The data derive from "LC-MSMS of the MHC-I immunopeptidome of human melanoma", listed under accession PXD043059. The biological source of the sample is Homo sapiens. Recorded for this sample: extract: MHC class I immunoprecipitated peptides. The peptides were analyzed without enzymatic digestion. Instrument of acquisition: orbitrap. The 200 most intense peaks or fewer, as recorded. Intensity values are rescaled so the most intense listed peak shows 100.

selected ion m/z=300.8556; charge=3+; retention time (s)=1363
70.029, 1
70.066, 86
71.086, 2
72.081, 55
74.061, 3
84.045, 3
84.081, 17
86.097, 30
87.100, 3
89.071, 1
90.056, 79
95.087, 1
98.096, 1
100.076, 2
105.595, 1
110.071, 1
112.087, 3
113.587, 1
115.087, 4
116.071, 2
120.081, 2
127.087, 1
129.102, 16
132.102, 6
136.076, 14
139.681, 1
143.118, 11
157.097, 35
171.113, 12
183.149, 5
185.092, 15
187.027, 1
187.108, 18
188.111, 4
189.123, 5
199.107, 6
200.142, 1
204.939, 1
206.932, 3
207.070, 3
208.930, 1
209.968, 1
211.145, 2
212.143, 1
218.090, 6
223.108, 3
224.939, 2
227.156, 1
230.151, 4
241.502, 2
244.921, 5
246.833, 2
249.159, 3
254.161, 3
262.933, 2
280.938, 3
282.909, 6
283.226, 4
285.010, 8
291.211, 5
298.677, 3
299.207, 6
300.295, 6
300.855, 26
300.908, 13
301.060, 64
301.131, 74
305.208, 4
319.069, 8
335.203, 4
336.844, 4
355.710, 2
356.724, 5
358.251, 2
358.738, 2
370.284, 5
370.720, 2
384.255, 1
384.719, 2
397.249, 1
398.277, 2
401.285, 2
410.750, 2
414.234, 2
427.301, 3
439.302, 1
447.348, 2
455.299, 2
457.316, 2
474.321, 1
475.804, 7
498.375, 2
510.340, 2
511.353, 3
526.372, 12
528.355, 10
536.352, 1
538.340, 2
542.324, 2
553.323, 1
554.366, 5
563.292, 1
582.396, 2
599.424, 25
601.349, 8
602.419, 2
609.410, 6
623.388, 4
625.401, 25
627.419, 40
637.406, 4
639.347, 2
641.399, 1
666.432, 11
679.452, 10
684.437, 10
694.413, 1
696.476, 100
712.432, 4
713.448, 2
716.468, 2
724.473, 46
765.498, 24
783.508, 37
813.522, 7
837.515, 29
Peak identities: y(1) +A at 90.056, y(2) +V at 189.123, y(7) at 716.468, y(7)^2 at 358.738, y(8) +P at 813.522, b(2) +SP at 185.092, b(4) +TK at 414.234, b(5) +K at 542.324, b(6) +V at 641.399, b(7) +A at 712.432, b(7)^2 at 356.724, y(2)-H2O at 171.113, b(4)-NH3^2 at 199.107, b(6)-H2O at 623.388, b(7)-H2O at 694.413, b(8)-H2O^2 at 397.249, a(2) at 157.097, a(7) at 684.437, p^3 at 300.855, internal-KVA at 299.207, internal-KVAV at 398.277, internal-KKVA at 427.301, internal-PTKK at 455.299, internal-TKKV at 457.316, internal-PTKKV at 554.366, internal-PTKKVA at 625.401, imm P at 70.066, imm V at 72.081, imm T at 74.061, imm K-NH3 at 84.081
Leading candidate: SPTKKVAVA, 0.99
Modifications: none
Molecular formula: C40H73N11O12
Calculated mass: 899.5440 Da
Error: +1.1 ppm
Cleavages seen: 7 of 8
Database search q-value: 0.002
Species: Homo sapiens
Measured neutral mass: 899.545 Da
Stretches of unproven order: T3-K4